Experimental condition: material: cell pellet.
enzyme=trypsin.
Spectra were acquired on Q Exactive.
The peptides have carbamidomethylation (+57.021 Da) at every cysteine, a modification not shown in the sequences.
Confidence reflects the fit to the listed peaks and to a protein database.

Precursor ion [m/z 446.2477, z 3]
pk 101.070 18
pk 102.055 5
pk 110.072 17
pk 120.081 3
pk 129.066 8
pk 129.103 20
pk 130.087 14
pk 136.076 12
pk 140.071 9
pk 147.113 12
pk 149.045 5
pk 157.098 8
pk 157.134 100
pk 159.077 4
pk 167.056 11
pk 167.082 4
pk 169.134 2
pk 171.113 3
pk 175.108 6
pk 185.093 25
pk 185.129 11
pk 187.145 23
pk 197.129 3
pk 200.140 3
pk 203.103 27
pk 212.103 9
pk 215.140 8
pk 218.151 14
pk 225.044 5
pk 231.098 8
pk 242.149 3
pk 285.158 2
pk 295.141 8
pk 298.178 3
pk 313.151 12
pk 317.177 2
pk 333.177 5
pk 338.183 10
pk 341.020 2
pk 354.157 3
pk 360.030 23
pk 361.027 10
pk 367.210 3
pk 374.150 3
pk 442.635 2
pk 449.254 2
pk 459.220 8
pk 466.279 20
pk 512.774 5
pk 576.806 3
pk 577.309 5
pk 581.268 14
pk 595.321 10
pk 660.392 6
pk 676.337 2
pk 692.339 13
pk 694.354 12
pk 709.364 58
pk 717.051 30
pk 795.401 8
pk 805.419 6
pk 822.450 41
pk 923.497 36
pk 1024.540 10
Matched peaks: 147.113 = y1; 466.279 = y3; 595.321 = y4; 709.364 = y5; 822.450 = y6; 923.497 = y7; 1024.540 = y8; 512.774 = y8^2+; 576.806 = y10^2+; 185.129 = b2; 242.149 = b3; 129.103 = y1-H2O; 130.087 = y1-NH3; 449.254 = y3-NH3; 577.309 = y4-H2O; 692.339 = y5-NH3; 805.419 = y6-NH3; 157.134 = a2; 101.070 = int. GA-CO; 129.066 = int. GA; 171.113 = int. IG; 175.108 = int. TT-CO; 185.093 = int. TT-H2O; 187.145 = int. TL-CO; 197.129 = int. TL-H2O; 203.103 = int. TT; 215.140 = int. TL; 102.055 = imm E; 136.076 = imm Y
Top hit: AIGATTLNEYRK
Match confidence: very strong
Competing matches: -
Mods: none; Monoisotopic mass: 1335.7147 Da; Precursor error: +4.9 ppm; Explained intensity: 65%; Cleavages seen: 9 of 11; Residues the ladder does not order: A1-I2, Y10-R11